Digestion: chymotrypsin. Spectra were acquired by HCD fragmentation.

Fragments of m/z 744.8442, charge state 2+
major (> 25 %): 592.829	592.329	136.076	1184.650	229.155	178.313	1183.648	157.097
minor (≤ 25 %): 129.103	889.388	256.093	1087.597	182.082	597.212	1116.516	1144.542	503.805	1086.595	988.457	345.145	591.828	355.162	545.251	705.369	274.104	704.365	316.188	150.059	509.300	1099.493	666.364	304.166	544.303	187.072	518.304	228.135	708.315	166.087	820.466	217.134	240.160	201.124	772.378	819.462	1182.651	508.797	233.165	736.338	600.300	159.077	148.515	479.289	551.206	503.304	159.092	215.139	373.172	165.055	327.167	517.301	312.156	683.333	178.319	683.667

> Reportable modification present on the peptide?
Yep: carbamidomethylation on C9.

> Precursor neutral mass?
1487.674 Da = 2 × (m/z − 1.00728).

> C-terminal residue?
Residue: tyrosine (Y).

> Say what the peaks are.
136.076 immonium Y, 159.077 a2+, 182.082 y1+, 187.072 b2+, 256.093 b3-H2O+, 274.104 b3+, 345.145 y2+, 355.162 b4-H2O+, 373.172 b4+, 600.300 b6+, 736.338 parent-NH3++, 889.388 y8+, 988.457 y9+, 1099.493 y10-NH3+, 1116.516 y10+, 1144.542 b12+

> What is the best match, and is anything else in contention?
{"DASVQVKAC(cam)AGGYY": "confident"}